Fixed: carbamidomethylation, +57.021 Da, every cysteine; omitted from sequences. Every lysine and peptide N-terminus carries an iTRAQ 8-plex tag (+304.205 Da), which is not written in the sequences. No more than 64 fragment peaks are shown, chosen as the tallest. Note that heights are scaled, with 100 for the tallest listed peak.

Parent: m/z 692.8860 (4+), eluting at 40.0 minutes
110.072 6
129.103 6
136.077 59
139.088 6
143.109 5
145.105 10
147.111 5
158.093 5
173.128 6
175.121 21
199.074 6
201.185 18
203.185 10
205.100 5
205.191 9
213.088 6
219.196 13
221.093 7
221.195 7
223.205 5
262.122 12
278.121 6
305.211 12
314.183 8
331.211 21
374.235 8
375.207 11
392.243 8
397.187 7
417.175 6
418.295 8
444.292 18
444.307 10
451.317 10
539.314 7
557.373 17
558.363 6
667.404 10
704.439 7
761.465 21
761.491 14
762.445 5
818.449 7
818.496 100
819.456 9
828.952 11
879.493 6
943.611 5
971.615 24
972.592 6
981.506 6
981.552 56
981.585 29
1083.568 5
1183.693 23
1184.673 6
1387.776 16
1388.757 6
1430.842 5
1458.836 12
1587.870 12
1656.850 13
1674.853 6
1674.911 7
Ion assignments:
m/z 136.077: Imm-Y
m/z 158.093: y(1)-NH3
m/z 175.121: y(1)
m/z 213.088: internal PD
m/z 221.093: internal YG
m/z 305.211: cleaved tag
m/z 314.183: y(3)-NH3
m/z 331.211: y(3)
m/z 392.243: b(1)
m/z 417.175: internal PDFG
m/z 444.292: y(4)
m/z 539.314: b(2)
m/z 557.373: y(5)
m/z 704.439: y(6)
m/z 761.465: y(7)
m/z 818.496: y(8)
m/z 828.952: b(10)-H2O++
m/z 943.611: a(3)
m/z 971.615: b(3)
m/z 981.552: y(9)
m/z 1183.693: b(5)
m/z 1387.776: b(7)
m/z 1458.836: b(8)
m/z 1587.870: b(9)
m/z 1674.911: b(10)
Peptide call: SFKPDFGAESIYGGFLLGVR
How sure: 99%
Mods: only the fixed ones
Formula: C116[13C]14H198N30[15N]2O34
Monoisotopic mass: 2767.5159 Da
Matched intensity: 60%
Backbone bonds with an ion: 16 of 19
Protein: Coatomer subunit beta' (COPB2, A0ABI7XSD1)
Protein positions: 423-442
Protein's organism: Felis catus
Neutral mass: 2767.515 Da
Order taken from the database: P4-D5, F6-G7, G18-V19

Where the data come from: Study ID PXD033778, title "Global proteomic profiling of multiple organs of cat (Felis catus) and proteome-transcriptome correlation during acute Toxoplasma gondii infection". Species sampled: Felis catus. Peptides were produced with trypsin as the protease. Instrument used: TripleTOF 5600.